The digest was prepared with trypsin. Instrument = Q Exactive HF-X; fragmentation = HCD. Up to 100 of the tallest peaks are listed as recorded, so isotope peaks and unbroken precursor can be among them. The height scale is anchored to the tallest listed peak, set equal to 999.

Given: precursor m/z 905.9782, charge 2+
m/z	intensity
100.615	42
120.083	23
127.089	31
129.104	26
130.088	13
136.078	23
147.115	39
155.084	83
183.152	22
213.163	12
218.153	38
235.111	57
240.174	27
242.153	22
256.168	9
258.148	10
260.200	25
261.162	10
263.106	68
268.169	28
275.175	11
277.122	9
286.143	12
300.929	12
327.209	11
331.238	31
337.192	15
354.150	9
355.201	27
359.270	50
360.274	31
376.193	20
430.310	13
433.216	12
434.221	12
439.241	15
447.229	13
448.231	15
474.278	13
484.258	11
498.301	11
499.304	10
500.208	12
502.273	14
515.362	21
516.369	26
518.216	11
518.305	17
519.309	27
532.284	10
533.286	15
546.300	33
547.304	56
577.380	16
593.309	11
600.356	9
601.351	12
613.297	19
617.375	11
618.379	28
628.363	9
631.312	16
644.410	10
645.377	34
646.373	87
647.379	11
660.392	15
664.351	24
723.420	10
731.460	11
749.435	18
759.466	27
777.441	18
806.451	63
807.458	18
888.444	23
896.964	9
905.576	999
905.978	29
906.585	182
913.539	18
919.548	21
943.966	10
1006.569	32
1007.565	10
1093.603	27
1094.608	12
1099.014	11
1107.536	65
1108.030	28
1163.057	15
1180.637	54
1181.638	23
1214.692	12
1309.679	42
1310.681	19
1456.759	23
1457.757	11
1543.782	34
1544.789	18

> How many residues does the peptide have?
The peptide has 18 residues.

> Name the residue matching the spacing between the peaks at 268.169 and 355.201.
The observed gap, 87.032, agrees with the residue mass of serine (S), 87.032.

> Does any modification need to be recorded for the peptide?
No, none.

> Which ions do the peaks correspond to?
147.115 -> y1 +K, 218.153 -> y2 +A, 331.238 -> y3 +I, 430.310 -> y4 +V, 577.380 -> y5 +F, 749.435 -> y7 +GD, 806.451 -> y8 +G, 1006.569 -> y10 +SI, 1093.603 -> y11 +S, 547.304 -> y11^2, 1180.637 -> y12 +S, 1309.679 -> y13 +E, 1456.759 -> y14 +F, 1543.782 -> y15 +S, 155.084 -> b2 +GP, 268.169 -> b3 +I, 355.201 -> b4 +S, 502.273 -> b5 +F, 631.312 -> b6 +E, 129.104 -> y1-H2O, 130.088 -> y1-NH3, 337.192 -> b4-H2O, 484.258 -> b5-H2O, 127.089 -> a2, 240.174 -> a3, 327.209 -> a4, 474.278 -> a5, 896.964 -> precursor-H2O^2, 905.978 -> precursor^2, 258.148 -> internal SIG, 120.083 -> Imm-F, 807.458 -> y8 isotope, 1007.565 -> y10 isotope, 1094.608 -> y11 isotope, 1181.638 -> y12 isotope, 1310.681 -> y13 isotope, 1457.757 -> y14 isotope, 1544.789 -> y15 isotope

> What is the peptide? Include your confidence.
GPISFESSSIGGDFVIAK
Confidence: 0.99

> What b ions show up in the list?
b2, b3, b4, b5 and b6.

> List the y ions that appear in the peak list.
y1, y2, y3, y4, y5, y7, y8, y10, y11, y12, y13, y14 and y15.